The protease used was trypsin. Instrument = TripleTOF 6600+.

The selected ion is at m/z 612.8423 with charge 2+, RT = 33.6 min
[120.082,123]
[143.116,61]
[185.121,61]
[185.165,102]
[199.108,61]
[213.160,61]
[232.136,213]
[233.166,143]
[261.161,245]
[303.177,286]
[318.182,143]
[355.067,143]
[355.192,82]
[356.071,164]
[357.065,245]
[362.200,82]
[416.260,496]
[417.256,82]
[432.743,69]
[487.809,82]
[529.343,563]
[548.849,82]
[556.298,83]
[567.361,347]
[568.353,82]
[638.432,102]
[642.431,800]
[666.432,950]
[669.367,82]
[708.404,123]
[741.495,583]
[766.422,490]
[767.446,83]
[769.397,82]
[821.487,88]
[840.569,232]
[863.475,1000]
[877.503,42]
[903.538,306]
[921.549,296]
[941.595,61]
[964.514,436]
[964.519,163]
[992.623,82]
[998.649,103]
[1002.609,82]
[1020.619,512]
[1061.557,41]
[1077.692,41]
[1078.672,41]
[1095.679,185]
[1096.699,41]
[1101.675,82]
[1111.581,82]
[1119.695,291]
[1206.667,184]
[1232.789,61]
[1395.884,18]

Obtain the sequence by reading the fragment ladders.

The precursor at m/z 612.8423 with charge 2+ has a neutral mass of 1223.670 Da.

y ions in order from the C-terminus, measured from water plus a proton (19.018):
y(n) 556.298: +537.280 = unidentified residues
y(n) 669.367: +113.069 = L/I
y(n) 766.422: +97.055 = P
y(n) 863.475: +97.053 = P
y(n) 964.519: +101.044 = T
y(n) 1111.581: +147.062 = F
Difference between MH+ and the last y ion: 113.10 = L/I

The steps fix LFTPPL[gap 537.280], where a mass stands for residues that they leave open. Read L as L or I.

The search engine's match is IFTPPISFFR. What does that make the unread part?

537.280 = SFFR (calculated 537.270)
The peptide's calculated mass is 1223.670 Da.

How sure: 99%
Interpreted peaks:
imm. F 120.082
a2 233.166
b2 261.161
y4 556.298
y5 669.367
y6 766.422
y7 863.475
y8 964.519
y9 1111.581